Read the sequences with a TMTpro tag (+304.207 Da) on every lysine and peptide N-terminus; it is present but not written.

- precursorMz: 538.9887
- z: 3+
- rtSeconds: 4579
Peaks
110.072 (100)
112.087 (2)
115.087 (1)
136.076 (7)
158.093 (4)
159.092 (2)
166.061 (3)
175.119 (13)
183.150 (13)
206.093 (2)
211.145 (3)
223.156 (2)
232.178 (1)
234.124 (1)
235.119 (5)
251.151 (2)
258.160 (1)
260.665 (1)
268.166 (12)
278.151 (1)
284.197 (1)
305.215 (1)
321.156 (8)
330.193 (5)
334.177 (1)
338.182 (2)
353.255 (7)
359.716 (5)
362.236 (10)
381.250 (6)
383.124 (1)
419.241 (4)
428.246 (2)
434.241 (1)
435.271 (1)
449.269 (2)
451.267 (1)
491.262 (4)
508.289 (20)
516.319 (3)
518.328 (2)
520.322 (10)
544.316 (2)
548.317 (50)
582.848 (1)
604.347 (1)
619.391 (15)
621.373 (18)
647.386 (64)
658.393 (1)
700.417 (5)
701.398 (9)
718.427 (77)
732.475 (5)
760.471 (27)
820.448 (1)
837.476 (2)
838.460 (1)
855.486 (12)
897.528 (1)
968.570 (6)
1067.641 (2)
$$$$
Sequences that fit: {"GWVIHPLGLYR": 0.99}
Modified residues: only the fixed ones
Calculated mass: 1613.9367 Da
Share of listed intensity explained: 92%
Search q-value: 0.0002
Protein: Band 3 anion transport protein (Slc4a1, P04919)
Residues: 665-675
Taxon: Mus musculus
Order not fixed by the main ion series: none
Annotated peaks:
| m/z | ion |
|---|---|
| 110.07 | imm H |
| 112.09 | imm R-NH3 |
| 136.08 | imm Y |
| 158.09 | y1-NH3 |
| 159.09 | imm W |
| 175.12 | y1 |
| 183.15 | internal PL-CO |
| 211.15 | internal PL |
| 223.16 | internal IH-CO |
| 235.12 | internal HP |
| 251.15 | internal IH |
| 268.17 | internal PLG |
| 284.20 | internal LGL |
| 305.22 | intact tag |
| 321.16 | y2-NH3 |
| 334.18 | internal GLY |
| 338.18 | y2 |
| 359.72 | y6 2+ |
| 362.24 | b1 |
| 381.25 | internal PLGL |
| 428.25 | y7 2+ |
| 434.24 | y3-NH3 |
| 449.27 | b5 2+ |
| 451.27 | y3 |
| 491.26 | y4-NH3 |
| 508.29 | y4 |
| 520.32 | a2 |
| 544.32 | internal PLGLY |
| 548.32 | b2 |
| 582.85 | b8 2+ |
| 604.35 | y5-NH3 |
| 619.39 | a3 |
| 621.37 | y5 |
| 647.39 | b3 |
| 701.40 | y6-NH3 |
| 718.43 | y6 |
| 732.48 | a4 |
| 760.47 | b4 |
| 838.46 | y7-NH3 |
| 855.49 | y7 |
| 897.53 | b5 |
| 968.57 | y8 |
| 1067.64 | y9 |

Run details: Material from Mus musculus was analysed. Sample details: material: heart tissue; fraction: 40. Enzymatic digestion was performed using trypsin. Note that the data were acquired on Q Exactive HF with HCD fragmentation.